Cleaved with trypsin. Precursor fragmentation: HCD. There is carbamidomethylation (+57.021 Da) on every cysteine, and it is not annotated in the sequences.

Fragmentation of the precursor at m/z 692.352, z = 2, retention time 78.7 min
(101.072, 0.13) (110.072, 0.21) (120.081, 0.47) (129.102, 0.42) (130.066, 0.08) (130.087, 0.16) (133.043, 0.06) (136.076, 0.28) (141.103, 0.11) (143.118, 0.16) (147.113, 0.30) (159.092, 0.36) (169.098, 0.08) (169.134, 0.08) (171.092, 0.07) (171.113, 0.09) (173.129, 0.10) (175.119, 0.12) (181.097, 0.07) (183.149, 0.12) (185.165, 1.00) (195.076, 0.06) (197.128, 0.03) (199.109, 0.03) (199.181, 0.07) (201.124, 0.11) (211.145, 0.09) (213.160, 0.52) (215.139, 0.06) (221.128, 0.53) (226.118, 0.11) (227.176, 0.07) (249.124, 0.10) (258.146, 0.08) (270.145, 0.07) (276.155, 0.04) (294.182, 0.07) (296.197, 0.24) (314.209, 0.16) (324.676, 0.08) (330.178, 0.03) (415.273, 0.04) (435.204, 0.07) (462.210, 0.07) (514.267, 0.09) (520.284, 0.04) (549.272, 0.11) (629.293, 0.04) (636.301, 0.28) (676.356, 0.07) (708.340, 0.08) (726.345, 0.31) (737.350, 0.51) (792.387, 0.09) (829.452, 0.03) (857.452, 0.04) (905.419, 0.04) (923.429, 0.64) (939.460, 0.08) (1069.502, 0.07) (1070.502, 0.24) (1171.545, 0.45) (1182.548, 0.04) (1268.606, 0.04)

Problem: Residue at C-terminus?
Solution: K, that is, lysine.

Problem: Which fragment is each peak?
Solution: 147.113 (y1 +K), 276.155 (y2 +E), 549.272 (y4 +CL), 636.301 (y5 +S), 737.350 (y6 +T), 923.429 (y7 +W), 1070.502 (y8 +F), 1171.545 (y9 +T), 213.160 (b2 +LV), 314.209 (b3 +T), 129.102 (y1-18), 130.087 (y1-17), 258.146 (y2-18), 905.419 (y7-18), 296.197 (b3-18), 185.165 (a2), 173.129 (int VT-28), 201.124 (int VT), 221.128 (int TF-28), 249.124 (int TF), 435.204 (int TFW), 120.081 (Imm-F), 133.043 (Imm-C(cam)), 159.092 (Imm-W)

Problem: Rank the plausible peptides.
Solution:
* LVTFWTSCLEK [confident, 99%]

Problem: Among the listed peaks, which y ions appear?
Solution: y1, y2, y4, y5, y6, y7, y8 and y9.

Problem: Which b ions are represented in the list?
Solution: b2 and b3.

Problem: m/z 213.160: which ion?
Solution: m/z 213.160, ion b2, the first 2 residues (LV), charge 1+.

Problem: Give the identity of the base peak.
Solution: mz=185.165; ion=a2; description=the first 2 residues (LV), charge 1+, minus CO